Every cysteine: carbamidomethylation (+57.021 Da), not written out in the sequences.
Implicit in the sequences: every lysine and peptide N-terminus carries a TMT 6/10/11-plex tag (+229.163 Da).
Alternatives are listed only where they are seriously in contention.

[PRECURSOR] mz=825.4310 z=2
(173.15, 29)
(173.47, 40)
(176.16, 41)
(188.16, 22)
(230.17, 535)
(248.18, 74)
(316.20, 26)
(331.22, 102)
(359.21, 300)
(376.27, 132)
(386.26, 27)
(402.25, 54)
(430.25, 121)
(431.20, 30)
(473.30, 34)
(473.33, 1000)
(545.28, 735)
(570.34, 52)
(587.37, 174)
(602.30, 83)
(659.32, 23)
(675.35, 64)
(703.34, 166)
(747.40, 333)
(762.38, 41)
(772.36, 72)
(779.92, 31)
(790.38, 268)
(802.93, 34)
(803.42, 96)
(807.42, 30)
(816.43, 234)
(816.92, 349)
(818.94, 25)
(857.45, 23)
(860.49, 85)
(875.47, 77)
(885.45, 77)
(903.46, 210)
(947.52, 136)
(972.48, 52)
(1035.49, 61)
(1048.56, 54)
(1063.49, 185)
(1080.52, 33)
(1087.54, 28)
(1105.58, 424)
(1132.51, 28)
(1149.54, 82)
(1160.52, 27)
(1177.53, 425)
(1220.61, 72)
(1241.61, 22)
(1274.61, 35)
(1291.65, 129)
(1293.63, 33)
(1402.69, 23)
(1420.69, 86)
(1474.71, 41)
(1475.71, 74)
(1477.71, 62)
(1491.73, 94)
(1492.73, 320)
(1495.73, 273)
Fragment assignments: 376.27 [y1] | 473.33 [y2] | 587.37 [y3] | 747.40 [y4] | 860.49 [y5] | 947.52 [y6] | 1048.56 [y7] | 1105.58 [y8] | 1220.61 [y9] | 1291.65 [y10] | 359.21 [b1] | 430.25 [b2] | 545.28 [b3] | 602.30 [b4] | 703.34 [b5] | 790.38 [b6] | 903.46 [b7] | 1063.49 [b8] | 1177.53 [b9] | 570.34 [y3-NH3] | 772.36 [b6-H2O] | 885.45 [b7-H2O] | 331.22 [a1] | 402.25 [a2] | 675.35 [a5] | 762.38 [a6] | 875.47 [a7] | 1035.49 [a8] | 1149.54 [a9] | 816.43 [precursor-H2O²⁺] | 816.92 [precursor-NH3²⁺] | 230.17 [tag ion]
Putative peptide: EADGTSICNPK
Est. probability: 99%
PTMs: only the fixed ones
Calculated mass: 1648.8496 Da
Share of listed intensity explained: 79%
Cleavages seen: 10 of 10
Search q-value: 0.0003
From protein: Uncharacterized protein (CTHT_0057500, G0SCJ9)
Species: Chaetomium thermophilum
Residues the ladder does not order: none

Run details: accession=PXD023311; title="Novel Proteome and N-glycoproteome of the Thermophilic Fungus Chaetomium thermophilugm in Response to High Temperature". Organism(s): Thermochaetoides thermophila. Conditions of this sample: strain: CGMCC 3.17990; material: mycelium; medium: CCM medium; time: 3 days growth; temperature: 30, 50 and 55 °C mixed in one TMT set; fraction: 8. For digestion, trypsin was used. Recorded with HCD fragmentation (instrument: Q Exactive Plus).